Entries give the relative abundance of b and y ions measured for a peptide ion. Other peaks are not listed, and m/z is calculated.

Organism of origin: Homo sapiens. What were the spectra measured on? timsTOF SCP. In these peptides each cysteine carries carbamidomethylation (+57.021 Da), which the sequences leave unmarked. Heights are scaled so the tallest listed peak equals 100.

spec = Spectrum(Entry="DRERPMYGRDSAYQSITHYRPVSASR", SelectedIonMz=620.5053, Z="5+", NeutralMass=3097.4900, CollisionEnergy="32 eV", mz=[643.85, 687.37, 682.31, 581.28, 536.79, 587.31, 751.40, 616.34, 654.33], y=[100, 89, 87, 83, 81, 75, 56, 46, 40], ann=["y11++", "y12++", "b11++", "b9++", "y9++", "y10++", "y13++", "y6", "b5"])

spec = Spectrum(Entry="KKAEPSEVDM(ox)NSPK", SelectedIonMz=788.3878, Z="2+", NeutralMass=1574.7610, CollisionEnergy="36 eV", mz=[457.28, 554.33, 806.37, 328.23, 331.20, 869.47, 445.24, 592.28, 257.20, 984.50, 1119.50, 707.30], y=[100, 73, 65, 63, 61, 45, 43, 42, 34, 32, 17, 13], ann=["b4", "b5", "y7", "b3", "y3", "b8", "y4", "y5", "b2", "b9", "y10", "y6"])

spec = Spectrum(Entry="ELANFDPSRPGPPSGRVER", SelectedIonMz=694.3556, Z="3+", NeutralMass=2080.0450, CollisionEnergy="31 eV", mz=[919.97, 400.72, 696.38, 428.21, 827.43, 753.89, 526.29, 314.17, 243.13, 800.44, 1051.56, 575.28, 953.97, 839.92, 1030.50, 884.45, 690.31, 874.39, 403.23, 689.84], y=[100, 92, 92, 78, 75, 73, 72, 60, 59, 59, 57, 51, 51, 50, 47, 46, 46, 43, 43, 21], ann=["y17++", "y7++", "y13++", "b4", "y15++", "y14++", "y10++", "b3", "b2", "y7", "y10", "b5", "b18++", "b16++", "b9", "y16++", "b6", "b8", "y3", "b13++"])

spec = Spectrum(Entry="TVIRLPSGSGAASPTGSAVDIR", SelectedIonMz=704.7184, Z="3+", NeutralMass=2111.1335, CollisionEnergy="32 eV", mz=[458.25, 501.76, 288.20, 915.49, 412.75, 520.30, 555.82, 726.89, 647.86, 484.78, 583.39, 599.33, 698.38, 314.21, 537.28, 403.23, 456.27, 1197.66, 601.31, 470.31, 956.52, 502.30, 717.39, 911.53, 1110.63, 573.34, 660.37, 767.48, 1002.52, 1073.56, 968.55, 824.50, 1039.59, 818.44], y=[100, 54, 49, 47, 45, 42, 42, 38, 34, 33, 31, 30, 30, 30, 30, 27, 27, 27, 26, 26, 25, 25, 25, 24, 22, 22, 19, 18, 18, 16, 14, 12, 11, 8], ann=["y9++", "y10++", "y2", "y9", "b8++", "b11++", "b12++", "b16++", "b14++", "b10++", "b5", "b13++", "b15++", "b3", "y11++", "y3", "b9++", "b13", "y13++", "b4", "y20++", "y4", "y7", "b9", "b12", "y5", "y6", "b7", "y10", "y11", "b10", "b8", "b11", "y8"])

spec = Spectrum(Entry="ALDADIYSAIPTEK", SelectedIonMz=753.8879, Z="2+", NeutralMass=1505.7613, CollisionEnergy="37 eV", mz=[474.26, 486.22, 300.16, 1207.62, 1322.65, 908.47, 1136.58, 1033.52, 745.41, 1021.56, 599.30, 587.34], y=[100, 84, 76, 62, 47, 46, 46, 41, 38, 31, 20, 8], ann=["y4", "b5", "b3", "y11", "y12", "y8", "y10", "b10", "y7", "y9", "b6", "y5"])

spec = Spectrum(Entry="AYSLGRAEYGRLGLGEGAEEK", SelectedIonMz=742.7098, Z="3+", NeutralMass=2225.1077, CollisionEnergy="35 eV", mz=[689.85, 911.47, 608.32, 975.99, 719.38, 1040.51, 847.44, 848.43, 889.43, 276.16, 533.26, 1078.04, 832.40], y=[100, 96, 88, 77, 71, 65, 64, 59, 56, 52, 47, 44, 27], ann=["y13++", "b18++", "y12++", "b19++", "b7", "b20++", "b16++", "b8", "y9", "y2", "y5", "y20++", "y8"])

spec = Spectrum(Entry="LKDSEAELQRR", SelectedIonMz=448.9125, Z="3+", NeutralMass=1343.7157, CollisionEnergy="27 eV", mz=[552.28, 616.32, 494.76, 1103.54, 386.72, 286.68, 772.44, 357.21], y=[100, 91, 45, 43, 42, 38, 26, 21], ann=["y9++", "y10++", "y8++", "y9", "y6++", "y4++", "y6", "b3"])

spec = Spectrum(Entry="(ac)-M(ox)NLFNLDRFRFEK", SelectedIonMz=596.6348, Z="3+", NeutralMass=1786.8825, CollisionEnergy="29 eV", mz=[799.93, 686.36, 499.26, 612.83, 304.10, 742.90, 417.18, 821.40], y=[100, 86, 65, 52, 49, 44, 40, 36], ann=["y12++", "y10++", "y7++", "y9++", "b2", "y11++", "b3", "b12++"])

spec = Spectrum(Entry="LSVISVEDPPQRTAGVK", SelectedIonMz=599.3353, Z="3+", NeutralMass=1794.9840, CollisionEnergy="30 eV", mz=[477.28, 692.36, 648.85, 748.91, 953.55, 413.28, 534.79, 798.44, 428.75, 500.31, 843.45, 300.19, 599.38, 303.20, 380.23, 841.96, 599.31, 759.45, 728.42, 631.39, 1296.69, 825.45, 1068.58, 856.50], y=[100, 75, 55, 48, 35, 32, 27, 25, 25, 22, 19, 19, 18, 18, 15, 15, 15, 15, 12, 12, 11, 8, 8, 7], ann=["y9++", "y13++", "y12++", "y14++", "y9", "b4", "y10++", "y15++", "y8++", "b5", "b8", "b3", "b6", "y3", "y7++", "y16++", "y11++", "y7", "b7", "y6", "y12", "b16++", "y10", "y8"])

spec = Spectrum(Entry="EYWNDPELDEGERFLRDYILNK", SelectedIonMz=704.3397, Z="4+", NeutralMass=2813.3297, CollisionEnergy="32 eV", mz=[593.24, 293.11, 669.39, 1054.04, 479.19, 941.00, 1168.58, 826.94, 261.16], y=[100, 62, 60, 58, 55, 53, 44, 44, 36], ann=["b4", "b2", "y10++", "y17++", "b3", "y15++", "y19++", "y13++", "y2"])